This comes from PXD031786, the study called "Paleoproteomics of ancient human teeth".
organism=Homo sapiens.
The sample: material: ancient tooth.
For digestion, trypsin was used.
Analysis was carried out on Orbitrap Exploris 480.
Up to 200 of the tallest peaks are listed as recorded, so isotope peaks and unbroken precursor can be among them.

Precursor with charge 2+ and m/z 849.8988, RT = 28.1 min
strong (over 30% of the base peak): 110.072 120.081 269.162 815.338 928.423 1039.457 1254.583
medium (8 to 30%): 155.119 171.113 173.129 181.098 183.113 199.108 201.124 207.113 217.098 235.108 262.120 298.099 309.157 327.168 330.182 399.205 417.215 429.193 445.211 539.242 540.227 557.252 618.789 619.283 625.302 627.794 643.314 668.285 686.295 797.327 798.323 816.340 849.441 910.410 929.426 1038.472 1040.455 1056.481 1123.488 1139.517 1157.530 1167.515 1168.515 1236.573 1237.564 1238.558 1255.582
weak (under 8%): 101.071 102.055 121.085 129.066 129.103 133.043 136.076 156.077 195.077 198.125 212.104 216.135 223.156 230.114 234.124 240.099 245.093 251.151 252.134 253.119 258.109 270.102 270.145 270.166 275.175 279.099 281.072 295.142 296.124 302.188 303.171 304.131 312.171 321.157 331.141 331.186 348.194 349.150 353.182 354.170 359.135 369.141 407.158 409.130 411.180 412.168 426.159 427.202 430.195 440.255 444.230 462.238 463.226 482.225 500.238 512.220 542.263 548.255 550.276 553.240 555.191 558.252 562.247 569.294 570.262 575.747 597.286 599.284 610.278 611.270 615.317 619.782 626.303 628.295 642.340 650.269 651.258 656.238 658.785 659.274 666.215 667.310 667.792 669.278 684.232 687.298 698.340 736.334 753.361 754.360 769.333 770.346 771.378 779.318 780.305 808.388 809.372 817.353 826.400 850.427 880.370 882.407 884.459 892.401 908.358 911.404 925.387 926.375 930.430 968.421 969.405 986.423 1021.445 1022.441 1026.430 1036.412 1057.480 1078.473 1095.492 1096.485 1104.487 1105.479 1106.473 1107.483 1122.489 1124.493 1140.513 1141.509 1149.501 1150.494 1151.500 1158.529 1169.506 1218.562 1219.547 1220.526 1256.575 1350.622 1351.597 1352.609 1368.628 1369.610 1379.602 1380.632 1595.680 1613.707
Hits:
1. LSFN(-17.03)PTQLEEQC(+57.02)HI	very low, 35%
Ions assigned: [(101.071, "immonium Q"), (102.055, "immonium E"), (110.072, "immonium H"), (120.081, "immonium F"), (121.085, "immonium F iso1"), (133.043, "immonium C(cam)"), (171.113, "internal PT-CO"), (173.129, "a2"), (181.098, "internal PT-H2O"), (183.113, "b2-H2O"), (195.077, "internal N(-17.03)P"), (199.108, "internal PT"), (201.124, "b2"), (207.113, "internal SF-CO"), (212.104, "internal TQ-H2O"), (217.098, "internal FN(-17.03)-CO"), (230.114, "internal TQ"), (235.108, "internal SF"), (240.099, "internal EQ-H2O"), (245.093, "internal FN(-17.03)"), (251.151, "y2-H2O"), (258.109, "internal EQ"), (269.162, "y2"), (270.102, "internal C(+57.02)H-CO"), (270.166, "y2 iso1"), (296.124, "internal N(-17.03)PT"), (298.099, "internal C(+57.02)H"), (309.157, "internal PTQ-H2O"), (327.168, "internal PTQ"), (330.182, "b3-H2O"), (331.186, "b3-H2O iso1"), (348.194, "b3"), (411.180, "y3-H2O"), (417.215, "a4"), (426.159, "internal QC(+57.02)H"), (427.202, "b4-H2O"), (429.193, "y3"), (430.195, "y3 iso1"), (440.255, "internal PTQL"), (445.211, "b4"), (500.238, "internal QLEE"), (539.242, "y4-H2O"), (540.227, "y4-NH3"), (542.263, "b5"), (557.252, "y4"), (558.252, "y4 iso1"), (569.294, "internal PTQLE"), (570.262, "y9-H2O²⁺"), (615.317, "a6"), (618.789, "y10-H2O²⁺"), (619.283, "y10-NH3²⁺"), (619.782, "y10-NH3²⁺ iso1"), (625.302, "b6-H2O"), (626.303, "b6-H2O iso1"), (627.794, "y10²⁺"), (628.295, "y10²⁺ iso1"), (643.314, "b6"), (667.792, "y11-NH3²⁺"), (668.285, "y5-H2O"), (686.295, "y5"), (687.298, "y5 iso1"), (698.340, "internal PTQLEE"), (753.361, "b7-H2O"), (754.360, "b7-H2O iso1"), (797.327, "y6-H2O"), (798.323, "y6-H2O iso1"), (815.338, "y6"), (816.340, "y6 iso1"), (884.459, "b8"), (910.410, "y7-H2O"), (928.423, "y7"), (929.426, "y7 iso1"), (930.430, "y7 iso2"), (1038.472, "y8-H2O"), (1039.457, "y8-NH3"), (1040.455, "y8-NH3 iso1"), (1056.481, "y8"), (1057.480, "y8 iso1"), (1139.517, "y9-H2O"), (1140.513, "y9-H2O iso1"), (1141.509, "y9-H2O iso2"), (1157.530, "y9"), (1158.529, "y9 iso1"), (1236.573, "y10-H2O"), (1237.564, "y10-NH3"), (1238.558, "y10-NH3 iso1"), (1254.583, "y10"), (1255.582, "y10 iso1"), (1256.575, "y10 iso2"), (1351.597, "y11"), (1352.609, "y11 iso1")]